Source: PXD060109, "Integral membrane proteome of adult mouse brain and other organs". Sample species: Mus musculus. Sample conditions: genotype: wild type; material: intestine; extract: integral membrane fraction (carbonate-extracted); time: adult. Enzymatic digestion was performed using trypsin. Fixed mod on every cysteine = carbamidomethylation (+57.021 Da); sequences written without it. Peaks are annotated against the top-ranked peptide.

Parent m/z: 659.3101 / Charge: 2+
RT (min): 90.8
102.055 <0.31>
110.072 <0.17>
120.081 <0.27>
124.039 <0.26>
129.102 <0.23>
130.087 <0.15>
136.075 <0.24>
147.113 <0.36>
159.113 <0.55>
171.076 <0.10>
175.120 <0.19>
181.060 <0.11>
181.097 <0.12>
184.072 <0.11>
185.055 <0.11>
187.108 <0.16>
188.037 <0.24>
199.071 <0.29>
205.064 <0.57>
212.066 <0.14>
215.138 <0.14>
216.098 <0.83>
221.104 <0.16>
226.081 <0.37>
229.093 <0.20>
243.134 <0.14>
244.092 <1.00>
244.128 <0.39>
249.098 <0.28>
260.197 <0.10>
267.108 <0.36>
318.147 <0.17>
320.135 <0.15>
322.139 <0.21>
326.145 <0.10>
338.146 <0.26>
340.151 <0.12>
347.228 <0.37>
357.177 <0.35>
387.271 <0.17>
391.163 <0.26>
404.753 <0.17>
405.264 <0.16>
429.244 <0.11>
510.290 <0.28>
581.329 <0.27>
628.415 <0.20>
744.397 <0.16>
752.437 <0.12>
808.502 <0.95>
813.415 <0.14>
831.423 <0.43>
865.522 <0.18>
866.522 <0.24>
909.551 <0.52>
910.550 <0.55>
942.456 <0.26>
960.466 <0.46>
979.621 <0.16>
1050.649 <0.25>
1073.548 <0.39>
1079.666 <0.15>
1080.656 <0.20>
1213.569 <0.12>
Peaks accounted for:
147.113 y1
813.415 y7
942.456 y8
229.093 b2
129.102 y1-H2O
130.087 y1-NH3
212.066 b2-NH3
102.055 imm. E
120.081 imm. F
136.075 imm. Y
Candidates: {"NNFEADAYFVK": "probable, 90%"}
PTMs: none | Monoisotopic mass: 1316.6037 Da | Precursor error: +1.5 ppm | Explained intensity: 13% | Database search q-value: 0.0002 | Protein: T-cell immunomodulatory protein (Itfg1, Q99KW9) | Organism: Mus musculus | Measured neutral mass: 1316.606 Da